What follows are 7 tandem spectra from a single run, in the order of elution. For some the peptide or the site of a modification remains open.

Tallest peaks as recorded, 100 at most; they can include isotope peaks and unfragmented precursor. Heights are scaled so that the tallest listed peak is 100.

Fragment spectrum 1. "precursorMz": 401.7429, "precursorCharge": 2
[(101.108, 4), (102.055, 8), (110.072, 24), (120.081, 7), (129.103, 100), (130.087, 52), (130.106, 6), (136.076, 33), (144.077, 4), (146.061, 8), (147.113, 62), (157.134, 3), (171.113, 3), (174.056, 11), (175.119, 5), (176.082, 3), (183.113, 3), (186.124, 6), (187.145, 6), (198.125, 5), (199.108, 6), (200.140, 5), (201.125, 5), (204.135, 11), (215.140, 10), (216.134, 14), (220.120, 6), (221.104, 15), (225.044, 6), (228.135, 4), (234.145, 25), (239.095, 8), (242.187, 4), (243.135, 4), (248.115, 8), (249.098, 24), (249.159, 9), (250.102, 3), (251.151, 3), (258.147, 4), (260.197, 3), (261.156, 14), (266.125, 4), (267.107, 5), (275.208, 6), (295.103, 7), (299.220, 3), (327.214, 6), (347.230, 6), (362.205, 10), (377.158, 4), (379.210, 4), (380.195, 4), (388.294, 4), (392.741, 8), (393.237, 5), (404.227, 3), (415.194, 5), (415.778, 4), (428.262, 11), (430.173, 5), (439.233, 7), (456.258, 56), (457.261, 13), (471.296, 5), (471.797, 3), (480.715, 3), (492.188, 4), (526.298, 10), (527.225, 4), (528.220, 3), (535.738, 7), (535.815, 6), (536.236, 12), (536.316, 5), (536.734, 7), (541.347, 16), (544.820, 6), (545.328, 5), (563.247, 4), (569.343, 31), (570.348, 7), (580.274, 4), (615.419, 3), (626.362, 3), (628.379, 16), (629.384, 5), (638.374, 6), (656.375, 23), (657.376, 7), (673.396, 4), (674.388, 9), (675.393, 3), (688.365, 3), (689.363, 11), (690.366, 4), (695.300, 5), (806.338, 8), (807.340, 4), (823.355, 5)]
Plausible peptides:
1. RGIELSK [0.50]
Fragment assignments: 129.103: y1-H2O; 147.113: y1; 456.258: b4; 130.087: y1-NH3; 569.343: b5; 234.145: y2; 656.375: b6; 541.347: a5; 628.379: a6; 216.134: y2-H2O; 457.261: b4 M+1; 428.262: a4; 392.741: parent-H2O^2; 102.055: imm(E); 657.376: b6 M+1; 570.348: b5 M+1; 439.233: b4-NH3; 220.120: b4-NH3^2; 130.106: y1-H2O M+1; 327.214: b3; 347.230: y3; 629.384: a6 M+1; 101.108: imm(K); 299.220: a3

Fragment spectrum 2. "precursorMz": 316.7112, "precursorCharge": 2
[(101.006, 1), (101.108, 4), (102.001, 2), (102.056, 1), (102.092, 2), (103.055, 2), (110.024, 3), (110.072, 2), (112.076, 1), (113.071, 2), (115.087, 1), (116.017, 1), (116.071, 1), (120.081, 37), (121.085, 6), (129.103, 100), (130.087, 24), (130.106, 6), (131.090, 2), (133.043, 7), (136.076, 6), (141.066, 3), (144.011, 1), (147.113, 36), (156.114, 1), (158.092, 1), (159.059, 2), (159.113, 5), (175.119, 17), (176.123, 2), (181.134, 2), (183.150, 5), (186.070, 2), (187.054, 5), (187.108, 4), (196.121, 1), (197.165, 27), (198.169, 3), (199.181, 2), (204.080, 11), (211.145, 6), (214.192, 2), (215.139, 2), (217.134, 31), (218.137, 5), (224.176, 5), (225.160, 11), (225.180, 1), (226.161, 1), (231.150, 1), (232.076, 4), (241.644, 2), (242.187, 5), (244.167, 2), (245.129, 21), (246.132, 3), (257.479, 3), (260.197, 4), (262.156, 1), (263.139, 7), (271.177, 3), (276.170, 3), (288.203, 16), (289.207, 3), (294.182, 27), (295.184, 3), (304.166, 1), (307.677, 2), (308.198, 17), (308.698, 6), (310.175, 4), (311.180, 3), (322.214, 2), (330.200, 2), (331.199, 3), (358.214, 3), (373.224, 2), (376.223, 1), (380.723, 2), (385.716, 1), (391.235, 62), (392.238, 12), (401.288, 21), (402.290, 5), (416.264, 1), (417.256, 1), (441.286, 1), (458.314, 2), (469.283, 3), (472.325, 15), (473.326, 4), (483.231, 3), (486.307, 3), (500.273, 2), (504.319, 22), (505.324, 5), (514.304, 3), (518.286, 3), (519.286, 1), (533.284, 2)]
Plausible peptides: unidentified

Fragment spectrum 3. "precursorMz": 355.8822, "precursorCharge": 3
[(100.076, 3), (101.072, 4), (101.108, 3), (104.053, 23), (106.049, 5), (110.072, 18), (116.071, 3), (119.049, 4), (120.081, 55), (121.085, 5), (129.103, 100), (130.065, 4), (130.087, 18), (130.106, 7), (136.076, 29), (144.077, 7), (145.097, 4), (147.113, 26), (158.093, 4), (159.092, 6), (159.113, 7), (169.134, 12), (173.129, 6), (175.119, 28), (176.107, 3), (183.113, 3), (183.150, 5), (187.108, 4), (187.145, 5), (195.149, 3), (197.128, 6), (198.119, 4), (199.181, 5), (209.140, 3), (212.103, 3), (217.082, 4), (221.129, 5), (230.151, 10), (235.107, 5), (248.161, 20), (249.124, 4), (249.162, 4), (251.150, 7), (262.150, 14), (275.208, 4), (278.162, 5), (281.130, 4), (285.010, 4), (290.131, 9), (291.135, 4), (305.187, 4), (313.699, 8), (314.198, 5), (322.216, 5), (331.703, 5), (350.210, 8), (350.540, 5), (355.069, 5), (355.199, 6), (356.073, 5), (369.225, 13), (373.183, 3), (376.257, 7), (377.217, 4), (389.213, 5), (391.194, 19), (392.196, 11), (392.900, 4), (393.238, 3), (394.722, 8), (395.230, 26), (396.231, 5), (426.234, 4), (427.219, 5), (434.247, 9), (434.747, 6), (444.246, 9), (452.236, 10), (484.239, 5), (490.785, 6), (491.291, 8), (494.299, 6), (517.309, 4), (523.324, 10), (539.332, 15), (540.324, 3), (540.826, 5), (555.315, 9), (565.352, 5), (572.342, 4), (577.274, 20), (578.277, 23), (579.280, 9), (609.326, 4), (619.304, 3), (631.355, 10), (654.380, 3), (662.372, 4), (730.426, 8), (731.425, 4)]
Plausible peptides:
1. KKVTDVFTK [0.90]
Fragment assignments: 129.103: b2^2; 120.081: imm(F); 147.113: y1; 395.230: y3; 248.161: y2; 130.087: y1-NH3; 230.151: y2-H2O; 444.246: internal KVTD; 555.315: b5-NH3; 350.210: parent-NH3^3; 494.299: y4; 396.231: y3 M+1; 278.162: b5-NH3^2; 121.085: imm(F) M+1; 198.119: y3^2; 609.326: y5; 377.217: y3-H2O; 249.162: y2 M+1; 572.342: b5; 116.071: y2-NH3^2; 654.380: b6-NH3; 101.108: a1

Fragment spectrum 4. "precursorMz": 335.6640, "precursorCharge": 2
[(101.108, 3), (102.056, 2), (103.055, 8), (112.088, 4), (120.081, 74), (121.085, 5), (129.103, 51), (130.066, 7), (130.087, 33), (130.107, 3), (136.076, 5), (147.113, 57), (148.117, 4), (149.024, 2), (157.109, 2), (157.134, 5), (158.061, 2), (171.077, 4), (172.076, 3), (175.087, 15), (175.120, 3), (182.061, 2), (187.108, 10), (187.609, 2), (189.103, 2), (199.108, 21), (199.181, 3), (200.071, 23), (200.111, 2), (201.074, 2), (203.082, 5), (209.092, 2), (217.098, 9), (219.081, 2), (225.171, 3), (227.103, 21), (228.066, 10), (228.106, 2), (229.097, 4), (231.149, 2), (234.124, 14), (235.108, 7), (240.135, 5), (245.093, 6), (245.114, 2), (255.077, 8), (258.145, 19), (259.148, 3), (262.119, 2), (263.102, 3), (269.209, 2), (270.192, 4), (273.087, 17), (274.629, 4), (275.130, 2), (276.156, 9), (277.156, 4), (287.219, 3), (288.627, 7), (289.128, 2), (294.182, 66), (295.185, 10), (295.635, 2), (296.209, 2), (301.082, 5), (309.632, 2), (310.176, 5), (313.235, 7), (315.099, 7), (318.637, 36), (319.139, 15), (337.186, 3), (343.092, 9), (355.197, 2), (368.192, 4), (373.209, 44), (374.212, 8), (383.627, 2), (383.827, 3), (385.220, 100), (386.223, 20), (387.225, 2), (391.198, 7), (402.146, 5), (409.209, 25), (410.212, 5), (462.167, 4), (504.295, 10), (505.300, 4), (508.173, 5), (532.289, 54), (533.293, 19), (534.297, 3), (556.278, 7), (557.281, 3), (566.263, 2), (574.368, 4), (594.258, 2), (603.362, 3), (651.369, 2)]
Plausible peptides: unassigned

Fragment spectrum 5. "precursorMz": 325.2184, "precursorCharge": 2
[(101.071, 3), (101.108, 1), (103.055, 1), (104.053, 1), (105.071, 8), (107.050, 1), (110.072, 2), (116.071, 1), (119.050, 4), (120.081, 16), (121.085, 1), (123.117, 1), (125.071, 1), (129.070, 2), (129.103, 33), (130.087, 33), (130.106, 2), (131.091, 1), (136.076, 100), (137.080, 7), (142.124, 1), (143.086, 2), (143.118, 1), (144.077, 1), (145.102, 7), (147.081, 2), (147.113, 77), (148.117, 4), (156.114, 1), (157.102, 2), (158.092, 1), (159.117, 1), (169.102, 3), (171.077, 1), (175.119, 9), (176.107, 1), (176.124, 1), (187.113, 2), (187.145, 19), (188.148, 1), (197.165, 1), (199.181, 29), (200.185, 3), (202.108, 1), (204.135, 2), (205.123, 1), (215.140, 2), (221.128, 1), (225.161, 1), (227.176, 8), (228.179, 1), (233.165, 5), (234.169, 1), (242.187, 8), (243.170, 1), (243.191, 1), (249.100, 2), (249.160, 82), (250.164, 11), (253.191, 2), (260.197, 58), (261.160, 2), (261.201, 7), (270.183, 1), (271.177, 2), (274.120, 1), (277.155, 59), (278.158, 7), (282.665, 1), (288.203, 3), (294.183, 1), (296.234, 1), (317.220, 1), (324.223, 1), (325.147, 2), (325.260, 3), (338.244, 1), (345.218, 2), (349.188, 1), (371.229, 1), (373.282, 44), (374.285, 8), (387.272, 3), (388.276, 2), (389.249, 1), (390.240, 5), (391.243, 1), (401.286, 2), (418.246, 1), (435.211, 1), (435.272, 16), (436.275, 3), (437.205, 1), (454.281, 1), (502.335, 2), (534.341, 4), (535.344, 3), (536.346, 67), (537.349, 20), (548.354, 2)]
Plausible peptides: no peptide assigned

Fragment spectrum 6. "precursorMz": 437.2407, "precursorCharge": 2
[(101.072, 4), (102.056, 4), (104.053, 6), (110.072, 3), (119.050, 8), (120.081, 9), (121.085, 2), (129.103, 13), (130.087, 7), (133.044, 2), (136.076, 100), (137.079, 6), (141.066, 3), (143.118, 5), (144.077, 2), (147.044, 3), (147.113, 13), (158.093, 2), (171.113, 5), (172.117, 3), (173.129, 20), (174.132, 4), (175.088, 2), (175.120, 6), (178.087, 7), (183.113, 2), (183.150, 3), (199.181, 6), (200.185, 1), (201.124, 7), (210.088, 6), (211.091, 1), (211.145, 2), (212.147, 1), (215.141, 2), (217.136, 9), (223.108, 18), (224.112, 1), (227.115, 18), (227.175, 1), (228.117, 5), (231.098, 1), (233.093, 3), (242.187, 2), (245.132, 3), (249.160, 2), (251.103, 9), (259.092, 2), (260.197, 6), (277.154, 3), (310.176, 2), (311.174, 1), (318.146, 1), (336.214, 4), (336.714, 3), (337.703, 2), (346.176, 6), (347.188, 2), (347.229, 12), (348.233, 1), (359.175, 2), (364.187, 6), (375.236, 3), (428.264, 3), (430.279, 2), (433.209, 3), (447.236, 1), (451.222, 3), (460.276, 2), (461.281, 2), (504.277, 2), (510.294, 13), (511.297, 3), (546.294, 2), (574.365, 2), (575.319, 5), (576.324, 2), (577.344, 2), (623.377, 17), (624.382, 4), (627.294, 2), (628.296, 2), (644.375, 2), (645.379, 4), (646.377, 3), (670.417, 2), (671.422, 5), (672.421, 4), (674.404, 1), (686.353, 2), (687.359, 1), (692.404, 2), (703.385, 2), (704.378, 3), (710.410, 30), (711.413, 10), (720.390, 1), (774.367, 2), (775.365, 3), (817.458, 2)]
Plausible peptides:
1. YSLYSLK [0.95]
Fragment assignments: 136.076: imm(Y); 710.410: y6; 173.129: internal SL-CO; 223.108: a2; 623.377: y5; 129.103: y1-H2O; 147.113: y1; 510.294: y4; 347.229: y3; 711.413: y6 M+1; 251.103: b2; 130.087: y1-NH3; 201.124: internal SL; 260.197: y2; 364.187: b3; 137.079: imm(Y) M+1; 346.176: b3-H2O; 624.382: y5 M+1; 174.132: internal SL-CO M+1; 233.093: b2-H2O; 511.297: y4 M+1; 277.154: internal LY; 451.222: internal SLYS; 692.404: y6-H2O; 249.160: internal LY-CO; 242.187: y2-H2O; 183.113: internal SL-H2O; 348.233: y3 M+1; 224.112: a2 M+1

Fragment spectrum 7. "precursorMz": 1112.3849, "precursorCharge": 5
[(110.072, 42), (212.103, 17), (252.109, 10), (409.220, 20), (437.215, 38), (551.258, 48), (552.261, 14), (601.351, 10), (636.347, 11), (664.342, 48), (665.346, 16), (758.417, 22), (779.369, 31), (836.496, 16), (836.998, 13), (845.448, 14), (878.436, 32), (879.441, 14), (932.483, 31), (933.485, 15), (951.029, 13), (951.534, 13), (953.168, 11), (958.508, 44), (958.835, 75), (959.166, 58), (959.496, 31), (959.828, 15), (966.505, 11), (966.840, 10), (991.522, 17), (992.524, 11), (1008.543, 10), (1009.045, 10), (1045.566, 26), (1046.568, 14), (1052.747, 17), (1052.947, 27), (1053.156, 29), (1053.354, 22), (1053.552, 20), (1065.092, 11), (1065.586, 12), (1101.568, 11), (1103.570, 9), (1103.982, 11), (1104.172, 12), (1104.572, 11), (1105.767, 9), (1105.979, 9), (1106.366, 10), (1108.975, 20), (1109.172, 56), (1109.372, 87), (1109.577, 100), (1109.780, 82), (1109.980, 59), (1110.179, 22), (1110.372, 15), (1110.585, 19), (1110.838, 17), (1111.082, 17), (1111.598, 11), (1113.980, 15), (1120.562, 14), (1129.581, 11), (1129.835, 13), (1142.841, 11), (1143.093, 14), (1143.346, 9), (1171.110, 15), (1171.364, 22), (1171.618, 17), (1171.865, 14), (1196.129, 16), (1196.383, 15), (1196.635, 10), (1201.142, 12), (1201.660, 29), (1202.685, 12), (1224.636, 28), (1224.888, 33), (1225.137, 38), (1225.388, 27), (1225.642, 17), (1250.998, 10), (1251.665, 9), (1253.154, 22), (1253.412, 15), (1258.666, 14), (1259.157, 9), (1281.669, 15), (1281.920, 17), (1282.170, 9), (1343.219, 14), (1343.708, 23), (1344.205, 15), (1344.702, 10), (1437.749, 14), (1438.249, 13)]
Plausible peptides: not identified

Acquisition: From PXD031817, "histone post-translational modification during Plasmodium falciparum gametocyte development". Species: Plasmodium falciparum 3D7. Experimental condition: strain: 3D7; material: gametocytes; extract: acid-extracted histones, in-gel digest. The proteins had been digested by trypsin. Analysis was carried out on Q Exactive Plus.